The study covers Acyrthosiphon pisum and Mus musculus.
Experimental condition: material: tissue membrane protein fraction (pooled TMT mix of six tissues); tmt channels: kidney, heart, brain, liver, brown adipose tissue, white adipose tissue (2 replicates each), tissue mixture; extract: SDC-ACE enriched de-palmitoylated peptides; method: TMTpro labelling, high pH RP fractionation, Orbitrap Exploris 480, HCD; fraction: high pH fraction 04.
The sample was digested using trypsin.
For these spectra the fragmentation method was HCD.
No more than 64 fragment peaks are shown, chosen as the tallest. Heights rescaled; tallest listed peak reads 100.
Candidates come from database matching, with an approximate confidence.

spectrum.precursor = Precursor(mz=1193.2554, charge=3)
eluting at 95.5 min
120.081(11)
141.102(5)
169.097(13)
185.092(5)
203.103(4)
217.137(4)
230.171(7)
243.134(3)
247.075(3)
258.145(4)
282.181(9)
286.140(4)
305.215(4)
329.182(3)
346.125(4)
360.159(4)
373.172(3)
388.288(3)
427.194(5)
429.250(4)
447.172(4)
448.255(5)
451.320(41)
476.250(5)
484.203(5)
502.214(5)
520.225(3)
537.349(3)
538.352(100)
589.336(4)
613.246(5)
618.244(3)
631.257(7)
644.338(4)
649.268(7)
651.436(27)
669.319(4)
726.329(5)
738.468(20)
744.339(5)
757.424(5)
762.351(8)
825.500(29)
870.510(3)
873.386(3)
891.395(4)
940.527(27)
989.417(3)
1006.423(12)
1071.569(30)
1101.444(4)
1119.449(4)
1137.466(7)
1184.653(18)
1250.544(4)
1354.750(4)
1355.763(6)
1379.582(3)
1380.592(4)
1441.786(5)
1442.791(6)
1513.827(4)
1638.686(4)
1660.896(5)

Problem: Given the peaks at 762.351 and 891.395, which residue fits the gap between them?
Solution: Spacing 129.044 -> glutamate (E), residue mass 129.043.

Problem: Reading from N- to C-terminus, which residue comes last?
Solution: The residue is lysine (K).

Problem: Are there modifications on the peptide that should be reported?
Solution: The answer is yes: a TMTpro tag on K31.

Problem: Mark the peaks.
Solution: 451.320 -> y1 +K(tmtpro) | 538.352 -> y2 +S | 651.436 -> y3 +I | 738.468 -> y4 +S | 825.500 -> y5 +S | 940.527 -> y6 +D | 1071.569 -> y7 +M | 1184.653 -> y8 +I | 1354.750 -> y10 +GI | 1441.786 -> y11 +S | 203.103 -> b2 +TT | 520.225 -> b5 +TSE | 649.268 -> b6 +E | 762.351 -> b7 +L | 891.395 -> b8 +E | 1006.423 -> b9 +D | 1137.466 -> b10 +M | 1250.544 -> b11 +L | 1379.582 -> b12 +E | 185.092 -> b2-H2O | 286.140 -> b3-H2O | 373.172 -> b4-H2O | 502.214 -> b5-H2O | 631.257 -> b6-H2O | 744.339 -> b7-H2O | 873.386 -> b8-H2O | 1119.449 -> b10-H2O | 141.102 -> internal-PA-CO | 169.097 -> internal-PA | 243.134 -> internal-EL | 247.075 -> internal-DM | 258.145 -> internal-SGI | 282.181 -> internal-PAI | 329.182 -> internal-ASGI | 346.125 -> internal-SEE | 360.159 -> internal-DML | 429.250 -> internal-PAIF | 447.172 -> internal-TSEE | 120.081 -> immonium F | 305.215 -> tag ion | 1355.763 -> y10 isotope | 1380.592 -> b12 isotope | 1442.791 -> y11 isotope

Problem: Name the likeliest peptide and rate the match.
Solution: TTTSEELEDMLESGNPAIFASGIIMDSSISK(tmtpro) (secure)

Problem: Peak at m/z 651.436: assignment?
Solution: At m/z 651.436: y3, corresponding to the last 3 residues (ISK), charge 1+.

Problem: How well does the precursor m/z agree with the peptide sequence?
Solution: The computed m/z is 1193.2535; the error is therefore +1.6 ppm.

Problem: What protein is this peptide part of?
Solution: Syntaxin-1A (Stx1a, O35526, Mus musculus), residues 159 to 189.